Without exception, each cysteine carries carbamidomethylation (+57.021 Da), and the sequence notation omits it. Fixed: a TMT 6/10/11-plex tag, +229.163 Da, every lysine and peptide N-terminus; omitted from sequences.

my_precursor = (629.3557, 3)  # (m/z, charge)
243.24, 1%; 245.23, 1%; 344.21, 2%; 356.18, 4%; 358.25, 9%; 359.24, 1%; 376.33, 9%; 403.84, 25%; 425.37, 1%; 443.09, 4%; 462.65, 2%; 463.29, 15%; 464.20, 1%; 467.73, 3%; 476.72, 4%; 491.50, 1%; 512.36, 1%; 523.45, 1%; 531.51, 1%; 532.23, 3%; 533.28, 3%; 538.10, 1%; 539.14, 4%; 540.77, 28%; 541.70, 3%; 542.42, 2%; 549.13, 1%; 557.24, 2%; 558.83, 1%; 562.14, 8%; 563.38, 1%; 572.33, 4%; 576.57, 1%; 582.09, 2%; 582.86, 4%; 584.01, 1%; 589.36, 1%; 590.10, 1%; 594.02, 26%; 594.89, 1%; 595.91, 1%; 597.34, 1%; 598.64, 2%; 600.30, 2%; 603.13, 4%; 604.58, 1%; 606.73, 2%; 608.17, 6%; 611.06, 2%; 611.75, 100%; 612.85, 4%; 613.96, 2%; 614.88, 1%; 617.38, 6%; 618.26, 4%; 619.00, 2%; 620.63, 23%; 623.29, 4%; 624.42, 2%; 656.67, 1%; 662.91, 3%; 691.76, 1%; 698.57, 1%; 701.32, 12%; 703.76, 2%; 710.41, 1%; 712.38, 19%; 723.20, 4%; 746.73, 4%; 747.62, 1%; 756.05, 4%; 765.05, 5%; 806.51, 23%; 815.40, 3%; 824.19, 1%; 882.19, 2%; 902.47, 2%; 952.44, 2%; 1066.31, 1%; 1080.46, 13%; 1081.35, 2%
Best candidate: QPGPTNQQPFVSK 99%
Modified residues: only the fixed ones | Chemical formula: C79[13C]8H138N20[15N]2O24 | Theoretical neutral mass: 1885.0463 Da | Precursor mass error: -0.6 ppm | Explained intensity: 34% | Bond coverage: 6 of 12 | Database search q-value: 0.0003 | Taxon: Mus musculus | Observed mass: 1885.045 Da
Annotated peaks: 358.25 = b1 | 359.24 = b1 iso1 | 376.33 = y1 | 403.84 = b6-H2O^2+ or y5^2+ | 463.29 = y2 | 464.20 = y2 iso1 | 476.72 = b7^2+ | 540.77 = b8^2+ | 662.91 = b10^2+ | 712.38 = b11^2+ | 765.05 = y12^2+ | 806.51 = y5 | 1080.46 = b8 | 1081.35 = b8 iso1

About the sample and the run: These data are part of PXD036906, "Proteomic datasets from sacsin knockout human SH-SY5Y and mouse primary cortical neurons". Source species: Mus musculus. The peptides result from digestion with trypsin. Fragmentation by CID. Fragment m/z values are accurate only to about 0.5.